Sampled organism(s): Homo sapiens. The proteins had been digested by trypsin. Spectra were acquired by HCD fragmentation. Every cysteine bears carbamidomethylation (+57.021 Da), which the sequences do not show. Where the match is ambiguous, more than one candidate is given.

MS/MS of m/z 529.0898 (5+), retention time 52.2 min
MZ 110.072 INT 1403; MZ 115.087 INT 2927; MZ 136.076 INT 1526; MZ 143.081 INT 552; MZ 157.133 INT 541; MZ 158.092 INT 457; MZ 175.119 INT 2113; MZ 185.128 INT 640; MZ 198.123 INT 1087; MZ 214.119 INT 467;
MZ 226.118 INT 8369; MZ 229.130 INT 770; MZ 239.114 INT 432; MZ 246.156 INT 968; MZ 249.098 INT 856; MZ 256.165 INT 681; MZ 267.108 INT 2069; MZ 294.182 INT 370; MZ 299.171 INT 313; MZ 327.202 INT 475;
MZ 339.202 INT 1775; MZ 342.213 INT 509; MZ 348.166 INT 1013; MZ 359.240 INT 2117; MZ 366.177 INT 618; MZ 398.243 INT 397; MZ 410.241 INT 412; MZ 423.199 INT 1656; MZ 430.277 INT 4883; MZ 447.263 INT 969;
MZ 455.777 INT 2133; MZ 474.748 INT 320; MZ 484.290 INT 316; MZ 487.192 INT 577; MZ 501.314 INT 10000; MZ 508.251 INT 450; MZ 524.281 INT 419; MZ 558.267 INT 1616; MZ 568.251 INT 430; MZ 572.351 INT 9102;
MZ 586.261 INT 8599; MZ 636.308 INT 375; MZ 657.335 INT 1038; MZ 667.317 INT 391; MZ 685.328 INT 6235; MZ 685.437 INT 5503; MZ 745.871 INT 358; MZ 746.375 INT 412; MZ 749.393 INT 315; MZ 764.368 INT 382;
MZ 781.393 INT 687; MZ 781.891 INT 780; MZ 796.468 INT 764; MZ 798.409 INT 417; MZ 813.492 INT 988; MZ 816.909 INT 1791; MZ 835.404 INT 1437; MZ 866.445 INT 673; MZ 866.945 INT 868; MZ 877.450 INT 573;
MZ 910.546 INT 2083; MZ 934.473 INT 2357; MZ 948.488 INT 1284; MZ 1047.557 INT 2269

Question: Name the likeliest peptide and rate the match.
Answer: HEVGYVLGQLQHEAAVPQLAAALAR
Posterior probability: 99%
Other contenders: none

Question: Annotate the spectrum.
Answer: [(110.07, "H immonium"), (115.09, "AA-CO internal"), (136.08, "Y immonium"), (143.08, "AA internal"), (157.13, "LA-CO internal"), (158.09, "y1-NH3"), (175.12, "y1"), (185.13, "LA internal"), (198.12, "PQ-CO internal"), (214.12, "AAA internal"), (226.12, "PQ internal"), (229.13, "y2-NH3"), (239.11, "a2"), (246.16, "y2"), (249.10, "b2-H2O"), (256.17, "LAA internal"), (267.11, "b2"), (299.17, "LGQ internal"), (327.20, "LAAA internal"), (339.20, "PQL internal"), (342.21, "y3-NH3"), (348.17, "b3-H2O"), (359.24, "y3"), (366.18, "b3"), (410.24, "PQLA internal"), (423.20, "b4"), (430.28, "y4"), (447.26, "y9-NH3^2"), (455.78, "y9^2"), (484.29, "y5-NH3"), (501.31, "y5"), (508.25, "LQHE internal"), (558.27, "a5"), (568.25, "b5-H2O"), (572.35, "y6"), (586.26, "b5"), (657.34, "a6"), (667.32, "b6-H2O"), (685.33, "b6"), (685.44, "y7"), (745.87, "b13^2"), (746.38, "b13^2+i"), (781.39, "b14^2"), (781.89, "b14^2+i"), (796.47, "y8-NH3"), (798.41, "b7"), (813.49, "y8"), (816.91, "b15^2"), (866.45, "b16^2"), (866.95, "b16^2+i"), (910.55, "y9")]